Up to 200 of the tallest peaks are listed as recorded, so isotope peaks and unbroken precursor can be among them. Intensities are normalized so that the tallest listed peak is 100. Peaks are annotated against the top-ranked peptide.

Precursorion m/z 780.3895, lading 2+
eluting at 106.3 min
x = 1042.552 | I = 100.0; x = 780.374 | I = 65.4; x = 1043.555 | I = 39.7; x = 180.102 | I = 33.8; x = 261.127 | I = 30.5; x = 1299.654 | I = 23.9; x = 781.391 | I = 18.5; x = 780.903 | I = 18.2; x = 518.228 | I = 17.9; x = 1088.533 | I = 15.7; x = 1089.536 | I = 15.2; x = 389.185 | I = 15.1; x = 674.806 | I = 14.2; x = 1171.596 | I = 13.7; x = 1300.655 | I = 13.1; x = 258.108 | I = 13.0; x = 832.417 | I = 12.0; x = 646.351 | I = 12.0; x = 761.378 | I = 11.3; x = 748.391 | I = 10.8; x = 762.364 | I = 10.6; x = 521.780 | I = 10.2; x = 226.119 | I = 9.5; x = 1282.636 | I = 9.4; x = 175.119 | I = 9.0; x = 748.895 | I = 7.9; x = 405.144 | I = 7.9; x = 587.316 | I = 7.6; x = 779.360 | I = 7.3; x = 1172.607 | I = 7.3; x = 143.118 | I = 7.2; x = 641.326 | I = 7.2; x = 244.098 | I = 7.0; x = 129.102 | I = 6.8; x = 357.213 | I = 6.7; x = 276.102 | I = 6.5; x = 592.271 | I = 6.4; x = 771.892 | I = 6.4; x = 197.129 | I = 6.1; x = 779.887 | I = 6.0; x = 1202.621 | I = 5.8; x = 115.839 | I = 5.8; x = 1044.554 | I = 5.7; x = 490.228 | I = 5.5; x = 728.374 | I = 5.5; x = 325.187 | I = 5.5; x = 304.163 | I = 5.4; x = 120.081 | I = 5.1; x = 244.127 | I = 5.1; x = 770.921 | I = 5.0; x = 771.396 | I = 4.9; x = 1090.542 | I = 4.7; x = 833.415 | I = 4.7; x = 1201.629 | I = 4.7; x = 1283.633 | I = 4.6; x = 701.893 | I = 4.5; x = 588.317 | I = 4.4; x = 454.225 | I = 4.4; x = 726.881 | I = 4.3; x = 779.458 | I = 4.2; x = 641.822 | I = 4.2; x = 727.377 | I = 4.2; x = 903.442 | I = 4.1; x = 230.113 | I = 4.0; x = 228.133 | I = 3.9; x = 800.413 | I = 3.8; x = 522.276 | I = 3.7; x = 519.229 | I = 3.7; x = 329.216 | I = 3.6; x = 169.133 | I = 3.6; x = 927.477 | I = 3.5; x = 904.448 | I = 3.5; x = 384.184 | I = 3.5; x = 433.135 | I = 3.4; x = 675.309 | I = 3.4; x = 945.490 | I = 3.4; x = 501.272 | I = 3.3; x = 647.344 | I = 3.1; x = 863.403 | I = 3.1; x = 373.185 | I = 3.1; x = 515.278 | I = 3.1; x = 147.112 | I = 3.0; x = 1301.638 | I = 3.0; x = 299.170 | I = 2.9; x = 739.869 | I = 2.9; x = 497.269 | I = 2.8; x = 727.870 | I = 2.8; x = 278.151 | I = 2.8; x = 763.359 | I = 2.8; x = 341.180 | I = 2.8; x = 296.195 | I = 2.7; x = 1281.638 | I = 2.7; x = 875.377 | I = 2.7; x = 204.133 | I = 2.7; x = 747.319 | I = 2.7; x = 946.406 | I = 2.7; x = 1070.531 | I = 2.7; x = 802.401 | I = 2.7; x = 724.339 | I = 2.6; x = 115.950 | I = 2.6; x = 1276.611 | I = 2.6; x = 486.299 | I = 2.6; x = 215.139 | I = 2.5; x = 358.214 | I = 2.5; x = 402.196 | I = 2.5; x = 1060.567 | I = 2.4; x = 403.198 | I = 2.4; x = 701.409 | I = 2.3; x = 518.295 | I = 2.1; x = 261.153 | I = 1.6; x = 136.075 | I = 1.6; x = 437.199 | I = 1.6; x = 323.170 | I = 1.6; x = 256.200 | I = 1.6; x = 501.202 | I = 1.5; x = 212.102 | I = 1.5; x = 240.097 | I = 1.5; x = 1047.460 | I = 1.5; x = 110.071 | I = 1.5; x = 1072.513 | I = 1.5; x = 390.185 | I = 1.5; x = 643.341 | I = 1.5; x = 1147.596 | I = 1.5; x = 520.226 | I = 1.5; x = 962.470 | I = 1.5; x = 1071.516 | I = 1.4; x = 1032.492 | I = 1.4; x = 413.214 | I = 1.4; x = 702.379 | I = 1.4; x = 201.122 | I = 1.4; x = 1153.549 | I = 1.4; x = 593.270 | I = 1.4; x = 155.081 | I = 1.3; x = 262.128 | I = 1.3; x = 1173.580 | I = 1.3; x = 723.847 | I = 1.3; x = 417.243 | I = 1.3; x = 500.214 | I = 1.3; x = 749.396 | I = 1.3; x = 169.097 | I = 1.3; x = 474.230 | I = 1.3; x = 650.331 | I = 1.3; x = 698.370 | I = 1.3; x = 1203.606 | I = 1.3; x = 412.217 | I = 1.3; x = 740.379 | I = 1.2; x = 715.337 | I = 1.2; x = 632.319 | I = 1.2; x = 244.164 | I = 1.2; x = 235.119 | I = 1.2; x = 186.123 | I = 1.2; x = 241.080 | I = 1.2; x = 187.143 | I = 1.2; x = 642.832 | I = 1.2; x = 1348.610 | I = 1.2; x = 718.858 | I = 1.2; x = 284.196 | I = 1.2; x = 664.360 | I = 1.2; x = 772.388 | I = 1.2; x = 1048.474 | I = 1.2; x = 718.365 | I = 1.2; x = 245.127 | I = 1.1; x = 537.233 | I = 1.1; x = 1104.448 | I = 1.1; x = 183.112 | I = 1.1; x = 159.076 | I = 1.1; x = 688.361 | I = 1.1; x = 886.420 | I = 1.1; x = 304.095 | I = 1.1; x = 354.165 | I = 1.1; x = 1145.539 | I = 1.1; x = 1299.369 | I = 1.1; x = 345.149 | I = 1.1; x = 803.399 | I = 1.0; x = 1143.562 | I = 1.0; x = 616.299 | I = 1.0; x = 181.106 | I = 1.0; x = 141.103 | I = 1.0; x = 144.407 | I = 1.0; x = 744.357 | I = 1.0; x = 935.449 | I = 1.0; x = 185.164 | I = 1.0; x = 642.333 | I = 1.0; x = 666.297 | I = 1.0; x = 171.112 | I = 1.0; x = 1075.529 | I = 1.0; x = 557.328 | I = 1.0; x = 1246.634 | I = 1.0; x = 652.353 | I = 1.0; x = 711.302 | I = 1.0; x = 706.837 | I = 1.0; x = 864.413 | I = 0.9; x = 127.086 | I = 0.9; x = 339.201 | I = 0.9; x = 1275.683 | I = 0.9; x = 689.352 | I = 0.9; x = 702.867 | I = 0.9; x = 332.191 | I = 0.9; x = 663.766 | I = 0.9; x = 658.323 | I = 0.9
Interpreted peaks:
ion	m/z
y1 +R	175.119
y2 +E	304.163
y3 +I	417.243
y4 +T	518.295
y5 +Q	646.351
y6 +D	761.378
y7 +A	832.417
y9 +PL	1042.552
y9 2+	521.780
y10 +E	1171.596
y11 +Q	1299.654
y11 2+	650.331
y12 2+ +M(ox)	723.847
b2 +LM(ox)	261.127
b3 +Q	389.185
b4 +E	518.228
y4-NH3	501.272
y6-NH3	744.357
y11-H2O	1281.638
y11-NH3	1282.636
y11-H2O 2+	641.326
y12-NH3 2+	715.337
b2-CH4SO	197.129
b3-CH4SO	325.187
b4-H2O	500.214
b4-NH3	501.202
precursor-CH4SO 2+	748.391
int TI-CO	187.143
int QT-H2O	212.102
int TI	215.139
int QT	230.113
int QE-H2O	240.097
int QE	258.108
int M(ox)Q	276.102
int M(ox)QE	405.144
b2 13C	262.128
b3 13C	390.185
b4 13C	519.229
y11-H2O 2+ 13C	641.822
precursor-CH4SO 2+ 13C	748.895
precursor-CH4SO 2+ 13C2	749.396
y7 13C	833.415
y9 13C	1043.555
y9 13C2	1044.554
y10 13C	1172.607
y11-NH3 13C	1283.633
y11 13C	1300.655
Plausible peptides: {"LM(ox)QEPLADQTIER": 0.99}
Modifications: oxidation on M2 | Formula: C65H110N18O24S | Matched intensity: 45% | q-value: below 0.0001 | Neutral mass: 1558.764 Da

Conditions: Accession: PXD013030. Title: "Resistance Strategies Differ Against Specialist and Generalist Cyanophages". The study examines how naturally resistant marine Synechococcus cyanobacteria resist infection by specialist and generalist cyanophages, and whether resistance acts outside the cell (blocking entry) or inside it (arrest during infection). Proteomics was run on cyanobacterial cultures infected with cyanophages, plus an uninfected culture. Conditions of this sample: organism: Synechococcus; treatment: cyanophage infection. Peptides were produced with trypsin as the protease. Fragmentation: HCD; instrument: Q Exactive.